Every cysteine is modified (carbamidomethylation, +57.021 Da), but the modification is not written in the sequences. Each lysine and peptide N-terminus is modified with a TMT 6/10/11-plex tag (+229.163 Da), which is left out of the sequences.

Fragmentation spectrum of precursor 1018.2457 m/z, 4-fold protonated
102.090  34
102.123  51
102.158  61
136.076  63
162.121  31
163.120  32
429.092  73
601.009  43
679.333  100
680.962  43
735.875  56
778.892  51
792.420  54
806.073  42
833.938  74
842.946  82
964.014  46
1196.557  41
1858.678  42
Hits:
1. LAQEPCYHEIITLEQYQLCALAINDECYQVR	low
Assignments: 679.333 -> b9^2+, 842.946 -> b12^2+, 833.938 -> b12-H2O^2+, 136.076 -> Imm-Y, 735.875 -> b10^2+, 792.420 -> b11^2+, 964.014 -> b14^2+, 1196.557 -> y9

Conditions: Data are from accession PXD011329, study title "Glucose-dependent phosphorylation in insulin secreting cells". The sample material stems from Rattus norvegicus. Sample details: strain: INS-1E; material: cell lysate; medium: Krebs-Ringer bicarbonate HEPES buffer; multiplexed conditions: high glucose 16.7 mM and low glucose 2.5 mM at 5, 30 and 60 min. Digestion of the proteins employed trypsin. The instrument was LTQ Orbitrap Elite.